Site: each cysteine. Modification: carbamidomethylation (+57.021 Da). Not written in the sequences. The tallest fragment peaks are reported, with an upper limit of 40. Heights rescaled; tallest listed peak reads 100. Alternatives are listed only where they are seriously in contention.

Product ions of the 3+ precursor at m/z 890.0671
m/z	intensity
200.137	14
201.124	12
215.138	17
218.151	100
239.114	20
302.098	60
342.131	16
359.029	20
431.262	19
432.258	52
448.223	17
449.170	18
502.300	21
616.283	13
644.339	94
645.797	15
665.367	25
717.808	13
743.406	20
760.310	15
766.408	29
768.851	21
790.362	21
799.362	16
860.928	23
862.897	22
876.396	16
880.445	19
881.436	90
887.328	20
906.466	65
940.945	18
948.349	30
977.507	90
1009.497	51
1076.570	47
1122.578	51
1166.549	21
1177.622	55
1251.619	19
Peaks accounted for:
* 218.151 = y2 +AK
* 431.262 = y4 +NV
* 502.300 = y5 +A
* 665.367 = y6 +Y
* 766.408 = y7 +T
* 880.445 = y8 +N
* 1009.497 = y9 +E
* 1122.578 = y10 +I
* 1251.619 = y11 +E
* 860.928 = y15 2+
* 940.945 = y16 2+ +C
* 302.098 = b2 +[+43.0058]-EE
* 449.170 = b3 +F
* 948.349 = b7
* 201.124 = y2-NH3
* 342.131 = internal-PED
* 448.223 = internal-YANV
Top candidate: [+43.0058]-EEFTHTCPEDKEIENTYANVAK
Estimated probability: 0.99
Elemental formula: C113H170N30O43S
Mass error: +1.3 ppm
Share of listed intensity explained: 40%
Cleavages seen: 13 of 21
Protein: Chloride intracellular channel protein 2 (CLIC2, O15247)
Neutral mass: 2667.179 Da
Stretches of unproven order: E1-E2, T4-T6, P8-K11, N19-V20, A21-K22

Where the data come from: Organism of origin: Homo sapiens. Conditions of this sample: material: lung tissue; clinical group: lung squamous cell carcinoma tumor; method: label-free LC-MS/MS, Q Exactive, basic reversed-phase fractionation; fraction: bRPLC fraction 02. Peptides were generated by digestion with trypsin. The spectra were recorded with HCD fragmentation.